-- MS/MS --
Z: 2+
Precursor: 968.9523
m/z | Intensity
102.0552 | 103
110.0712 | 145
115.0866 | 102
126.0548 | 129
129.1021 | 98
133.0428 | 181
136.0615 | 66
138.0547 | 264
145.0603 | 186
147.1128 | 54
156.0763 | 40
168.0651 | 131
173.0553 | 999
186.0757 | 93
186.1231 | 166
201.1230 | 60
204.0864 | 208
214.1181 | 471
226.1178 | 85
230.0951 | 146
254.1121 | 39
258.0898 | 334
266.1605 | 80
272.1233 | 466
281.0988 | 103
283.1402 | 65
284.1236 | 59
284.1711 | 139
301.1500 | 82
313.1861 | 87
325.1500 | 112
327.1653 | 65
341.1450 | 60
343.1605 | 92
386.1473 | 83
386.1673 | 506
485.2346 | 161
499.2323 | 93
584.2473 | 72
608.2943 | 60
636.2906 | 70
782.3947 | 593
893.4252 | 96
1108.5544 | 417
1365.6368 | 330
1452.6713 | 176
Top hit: (+43.01)-EVNVSPC(+57.02)PTQPC(+57.02)QLHK [probable]
Modified residues: carbamylation on the N-terminus, carbamidomethylation on C7 and carbamidomethylation on C12 | Chemical formula: C80H129N25O27S2 | Calculated mass: 1935.8931 Da | Precursor error: -1.6 ppm | Cleavages seen: 9 of 15 | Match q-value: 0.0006 | From protein: NPC intracellular cholesterol transporter 2 (Npc2, F7FJQ3) | Residues: 68-83 | Protein's organism: Rattus norvegicus | Neutral mass: 1935.890 Da
Ion assignments: 102.0552 imm. E, 110.0712 imm. H, 129.1021 y1-H2O, 133.0428 imm. C(cam), 145.0603 a1, 147.1128 y1, 173.0553 b1, 186.1231 internal VN-CO, 214.1181 internal VN, 226.1178 internal QP, 230.0951 internal PC(+57.02)-CO, 254.1121 b2-H2O, 258.0898 internal PC(+57.02), 266.1605 y2-H2O, 272.1233 b2, 283.1402 internal NVS-H2O, 284.1711 y2, 301.1500 internal NVS, 313.1861 internal VNV, 327.1653 internal PTQ, 386.1473 internal QPC(+57.02), 386.1673 b3, 485.2346 b4, 499.2323 internal PC(+57.02)QL, 584.2473 internal PC(+57.02)PTQ, 636.2906 internal PC(+57.02)QLH, 782.3947 y6, 893.4252 y7-NH3, 1108.5544 y9, 1365.6368 y11, 1452.6713 y12

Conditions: The biological material was derived from Rattus norvegicus. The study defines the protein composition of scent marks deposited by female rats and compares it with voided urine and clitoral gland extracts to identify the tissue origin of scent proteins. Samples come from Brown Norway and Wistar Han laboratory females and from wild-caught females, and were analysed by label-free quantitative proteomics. Recorded for this sample: method: nanoLC-MS/MS, data-dependent acquisition, label-free. The proteins underwent trypsin digestion.